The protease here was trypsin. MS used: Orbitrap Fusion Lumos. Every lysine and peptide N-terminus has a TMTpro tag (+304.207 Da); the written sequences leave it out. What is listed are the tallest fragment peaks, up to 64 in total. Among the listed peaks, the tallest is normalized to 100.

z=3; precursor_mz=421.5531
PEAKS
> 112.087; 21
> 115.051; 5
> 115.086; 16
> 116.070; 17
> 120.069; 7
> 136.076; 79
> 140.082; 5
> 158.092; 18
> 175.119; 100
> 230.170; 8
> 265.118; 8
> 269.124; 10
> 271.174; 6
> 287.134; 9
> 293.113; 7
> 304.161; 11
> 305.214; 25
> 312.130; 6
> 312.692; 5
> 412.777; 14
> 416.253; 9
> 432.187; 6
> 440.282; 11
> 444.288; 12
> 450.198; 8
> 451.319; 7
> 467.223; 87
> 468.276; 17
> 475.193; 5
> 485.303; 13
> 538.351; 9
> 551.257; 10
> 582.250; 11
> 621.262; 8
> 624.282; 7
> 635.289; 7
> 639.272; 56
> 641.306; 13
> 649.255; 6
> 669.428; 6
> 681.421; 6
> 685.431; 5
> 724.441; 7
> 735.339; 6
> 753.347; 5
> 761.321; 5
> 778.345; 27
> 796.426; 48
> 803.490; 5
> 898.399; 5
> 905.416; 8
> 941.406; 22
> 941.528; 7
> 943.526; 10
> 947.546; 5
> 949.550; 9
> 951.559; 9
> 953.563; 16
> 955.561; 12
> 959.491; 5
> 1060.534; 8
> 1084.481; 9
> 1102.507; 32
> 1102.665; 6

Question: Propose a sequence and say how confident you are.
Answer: {"YRGDYER": "99%"}

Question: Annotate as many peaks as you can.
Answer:
m/z 112.087: immonium R-17
m/z 136.076: immonium Y
m/z 158.092: y1-17
m/z 175.119: y1
m/z 265.118: int YE-28
m/z 287.134: y2-17
m/z 293.113: int YE
m/z 304.161: y2
m/z 305.214: intact tag
m/z 312.692: b2^2
m/z 440.282: a1
m/z 450.198: y3-17
m/z 467.223: y3
m/z 468.276: b1
m/z 582.250: y4
m/z 621.262: y5-18
m/z 639.272: y5
m/z 778.345: y6-17
m/z 796.426: b4
m/z 959.491: b5

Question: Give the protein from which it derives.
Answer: Heterogeneous nuclear ribonucleoprotein U-like protein 2 (Hnrnpul2, Q00PI9), residues 692 to 698; the same sequence is also encoded elsewhere (other genes: 1).

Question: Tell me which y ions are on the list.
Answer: y1, y2, y3, y4 and y5.